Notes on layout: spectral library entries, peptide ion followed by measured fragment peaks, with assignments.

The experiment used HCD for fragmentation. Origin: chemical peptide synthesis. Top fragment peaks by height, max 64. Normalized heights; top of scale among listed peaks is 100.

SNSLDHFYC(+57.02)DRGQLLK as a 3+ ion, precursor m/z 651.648
m/z=110.071 | intensity=13 | assignment=imm H
m/z=120.081 | intensity=23 | assignment=imm F
m/z=129.102 | intensity=82 | assignment=y1-H2O
m/z=130.087 | intensity=39 | assignment=y1-NH3
m/z=136.076 | intensity=26 | assignment=imm Y
m/z=147.113 | intensity=76 | assignment=y1
m/z=157.060 | intensity=17
m/z=159.091 | intensity=13
m/z=173.129 | intensity=20 | assignment=internal-SL-CO
m/z=175.119 | intensity=17
m/z=201.123 | intensity=22 | assignment=internal-SL
m/z=202.083 | intensity=45 | assignment=b2
m/z=215.139 | intensity=13
m/z=230.081 | intensity=11
m/z=242.150 | intensity=13 | assignment=internal-QL
m/z=253.093 | intensity=11 | assignment=internal-DH
m/z=258.146 | intensity=20
m/z=260.196 | intensity=19 | assignment=y2
m/z=271.104 | intensity=14 | assignment=b3-H2O
m/z=289.115 | intensity=17 | assignment=b3
m/z=357.733 | intensity=23 | assignment=y6 2+
m/z=565.814 | intensity=12
m/z=573.821 | intensity=12
m/z=576.794 | intensity=12 | assignment=y9 2+
m/z=584.624 | intensity=32 | assignment=y14 3+
m/z=587.316 | intensity=14
m/z=617.293 | intensity=12
m/z=619.330 | intensity=17
m/z=620.310 | intensity=13
m/z=622.643 | intensity=17
m/z=626.297 | intensity=22
m/z=633.341 | intensity=22
m/z=634.307 | intensity=16
m/z=639.975 | intensity=17
m/z=642.346 | intensity=31
m/z=642.848 | intensity=33
m/z=643.332 | intensity=24
m/z=645.326 | intensity=15
m/z=645.647 | intensity=43 | assignment=precursor-H2O 3+
m/z=645.975 | intensity=100 | assignment=precursor-NH3 3+
m/z=646.779 | intensity=15
m/z=676.327 | intensity=13
m/z=703.326 | intensity=14
m/z=718.860 | intensity=57 | assignment=y11 2+
m/z=729.346 | intensity=14
m/z=746.836 | intensity=13
m/z=776.377 | intensity=56 | assignment=y12 2+
m/z=782.321 | intensity=18 | assignment=b13-NH3 2+
m/z=787.339 | intensity=14
m/z=790.826 | intensity=56 | assignment=b13 2+
m/z=803.385 | intensity=18
m/z=821.390 | intensity=13
m/z=832.915 | intensity=28 | assignment=y13 2+
m/z=833.397 | intensity=41
m/z=838.870 | intensity=16 | assignment=b14-NH3 2+
m/z=847.371 | intensity=67 | assignment=b14 2+
m/z=876.429 | intensity=83 | assignment=y14 2+
m/z=889.912 | intensity=13
m/z=895.410 | intensity=15 | assignment=b15-NH3 2+
m/z=903.919 | intensity=35 | assignment=b15 2+
m/z=938.933 | intensity=16
m/z=945.509 | intensity=13
m/z=971.471 | intensity=16
m/z=1047.492 | intensity=16
Posterior probability: 98%